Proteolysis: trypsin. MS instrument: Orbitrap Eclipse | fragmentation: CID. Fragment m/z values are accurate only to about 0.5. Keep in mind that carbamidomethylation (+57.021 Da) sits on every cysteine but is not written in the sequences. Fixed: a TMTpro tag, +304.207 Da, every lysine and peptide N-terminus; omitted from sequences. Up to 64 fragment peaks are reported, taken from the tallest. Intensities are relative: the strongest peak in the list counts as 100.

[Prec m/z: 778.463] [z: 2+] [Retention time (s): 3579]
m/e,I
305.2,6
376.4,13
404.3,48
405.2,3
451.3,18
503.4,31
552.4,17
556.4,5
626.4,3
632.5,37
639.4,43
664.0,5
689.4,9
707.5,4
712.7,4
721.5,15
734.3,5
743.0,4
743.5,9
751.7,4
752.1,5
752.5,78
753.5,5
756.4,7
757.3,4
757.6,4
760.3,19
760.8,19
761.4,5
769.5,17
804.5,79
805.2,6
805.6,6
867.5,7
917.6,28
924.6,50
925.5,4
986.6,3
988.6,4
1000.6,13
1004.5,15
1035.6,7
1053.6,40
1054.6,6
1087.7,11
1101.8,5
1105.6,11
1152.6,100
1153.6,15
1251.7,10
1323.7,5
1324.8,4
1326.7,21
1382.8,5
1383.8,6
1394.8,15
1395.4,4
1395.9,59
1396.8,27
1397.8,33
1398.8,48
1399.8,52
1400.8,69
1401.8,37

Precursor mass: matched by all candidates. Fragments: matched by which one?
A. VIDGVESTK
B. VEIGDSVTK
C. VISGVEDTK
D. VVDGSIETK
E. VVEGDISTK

Choose E, VVEGDISTK. Totals of matched b and y ions: 12 for A, 6 for B, 7 for C, 8 for D and 17 for E.

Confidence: secure, 99%
Assigned peaks: 376.4 a1, 404.3 b1, 405.2 b1 M+1, 451.3 y1, 503.4 b2, 552.4 y2, 632.5 b3, 639.4 y3, 689.4 b4, 752.5 y4, 753.5 y4 M+1, 769.5 precursor-H2O++, 804.5 b5, 867.5 y5, 917.6 b6, 924.6 y6, 925.5 y6 M+1, 986.6 b7-H2O, 1004.5 b7, 1035.6 y7-H2O, 1053.6 y7, 1054.6 y7 M+1, 1087.7 b8-H2O, 1105.6 b8, 1152.6 y8, 1153.6 y8 M+1